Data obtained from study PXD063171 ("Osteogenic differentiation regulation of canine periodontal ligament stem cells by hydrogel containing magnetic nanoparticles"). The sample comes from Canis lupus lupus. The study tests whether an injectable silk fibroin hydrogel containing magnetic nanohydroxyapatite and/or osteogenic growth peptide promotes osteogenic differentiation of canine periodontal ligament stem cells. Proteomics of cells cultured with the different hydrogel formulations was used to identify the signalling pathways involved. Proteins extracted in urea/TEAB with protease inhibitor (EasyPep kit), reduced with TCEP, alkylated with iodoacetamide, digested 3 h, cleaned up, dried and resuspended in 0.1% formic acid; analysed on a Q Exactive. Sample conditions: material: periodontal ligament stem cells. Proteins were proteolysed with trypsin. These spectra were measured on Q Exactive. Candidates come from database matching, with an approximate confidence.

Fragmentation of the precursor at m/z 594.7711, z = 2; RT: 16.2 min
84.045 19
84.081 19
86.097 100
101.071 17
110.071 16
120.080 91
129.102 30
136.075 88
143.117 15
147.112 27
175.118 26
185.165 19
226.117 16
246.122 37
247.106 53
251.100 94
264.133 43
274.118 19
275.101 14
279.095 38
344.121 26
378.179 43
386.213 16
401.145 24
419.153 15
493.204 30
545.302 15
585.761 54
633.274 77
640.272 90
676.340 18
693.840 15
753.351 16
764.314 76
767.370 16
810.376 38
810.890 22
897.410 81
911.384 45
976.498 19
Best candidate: QYSGIFDC(+57.02)AK (99%)
Mods: carbamidomethylation on C8 | Calculated monoisotopic mass: 1187.5281 Da | Error: -0.4 ppm | Share of listed intensity explained: 61% | Bonds covered: 7 of 9 | Measured neutral mass: 1187.528 Da | Order taken from the database: Q1-Y2, C8-A9
Ion assignments: {"147.112": "y1", "378.179": "y3", "493.204": "y4", "640.272": "y5", "753.351": "y6", "810.376": "y7", "897.410": "y8", "129.102": "y1-18", "274.118": "b2-18", "275.101": "b2-17", "419.153": "b4-17", "101.071": "a1", "264.133": "a2", "585.761": "parent-18^2", "251.100": "internal YS", "84.045": "immonium Q-17", "84.081": "immonium K-17", "86.097": "immonium L/I", "120.080": "immonium F", "136.075": "immonium Y"}